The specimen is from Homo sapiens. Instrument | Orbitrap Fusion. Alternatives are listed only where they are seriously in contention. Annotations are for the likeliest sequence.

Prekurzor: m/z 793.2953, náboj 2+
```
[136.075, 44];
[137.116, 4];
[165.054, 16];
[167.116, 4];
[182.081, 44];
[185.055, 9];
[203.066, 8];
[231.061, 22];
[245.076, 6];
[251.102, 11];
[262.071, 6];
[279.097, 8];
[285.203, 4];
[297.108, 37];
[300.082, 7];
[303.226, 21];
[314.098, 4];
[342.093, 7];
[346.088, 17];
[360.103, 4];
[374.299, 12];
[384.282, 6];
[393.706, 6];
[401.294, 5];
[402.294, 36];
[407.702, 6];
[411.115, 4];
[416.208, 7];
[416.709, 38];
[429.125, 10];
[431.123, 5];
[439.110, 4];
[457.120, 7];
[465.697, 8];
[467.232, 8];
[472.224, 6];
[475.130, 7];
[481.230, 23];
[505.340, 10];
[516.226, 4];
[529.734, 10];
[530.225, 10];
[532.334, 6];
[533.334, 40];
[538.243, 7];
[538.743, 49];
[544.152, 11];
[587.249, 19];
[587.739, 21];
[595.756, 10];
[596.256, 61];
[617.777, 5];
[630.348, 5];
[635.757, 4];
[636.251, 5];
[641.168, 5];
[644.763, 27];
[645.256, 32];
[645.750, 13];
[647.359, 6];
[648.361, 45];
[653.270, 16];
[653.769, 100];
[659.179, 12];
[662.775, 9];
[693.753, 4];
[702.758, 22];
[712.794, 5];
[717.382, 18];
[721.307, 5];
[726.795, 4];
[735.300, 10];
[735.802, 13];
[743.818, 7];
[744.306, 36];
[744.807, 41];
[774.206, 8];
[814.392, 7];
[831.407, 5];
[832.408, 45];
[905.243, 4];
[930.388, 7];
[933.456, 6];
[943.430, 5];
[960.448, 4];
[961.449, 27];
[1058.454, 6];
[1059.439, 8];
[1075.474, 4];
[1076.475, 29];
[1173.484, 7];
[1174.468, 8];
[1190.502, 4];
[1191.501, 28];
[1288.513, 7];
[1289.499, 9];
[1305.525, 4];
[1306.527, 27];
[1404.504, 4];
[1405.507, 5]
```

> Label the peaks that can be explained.
182.081 y1+ | 297.108 y2+ | 303.226 b2+ | 402.294 b3+ | 533.334 b4+ | 648.361 b5+ | 930.388 b7+ | 465.697 b7++ | 1404.504 b11+ | 702.758 b11++ | 279.097 y2-H2O+ | 384.282 b3-H2O+ | 630.348 b5-H2O+ | 717.382 b6-H3PO4+ | 832.408 b7-H3PO4+ | 416.709 b7-H3PO4++ | 961.449 b8-H3PO4+ | 481.230 b8-H3PO4++ | 1076.475 b9-H3PO4+ | 538.743 b9-H3PO4++ | 1191.501 b10-H3PO4+ | 596.256 b10-H3PO4++ | 1306.527 b11-H3PO4+ | 653.769 b11-H3PO4++ | 693.753 b11-H2O++ | 374.299 a3+ | 505.340 a4+ | 744.306 p-H3PO4++ | 203.066 int(DD-CO) | 231.061 int(DD) | 245.076 int(DE) | 342.093 int(DED-H2O) | 346.088 int(DDD) | 360.103 int(DED) | 475.130 int(DEDD) | 136.075 imm. Y | 744.807 p-H3PO4++ M+1 | 1405.507 b11+ M+1

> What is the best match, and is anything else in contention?
R(+10.01)K(+8.01)VMDS(+79.97)DEDDDY (near certain, 99%)

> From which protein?
Programmed cell death protein 5 (PDCD5, O14737), residues 114 to 125.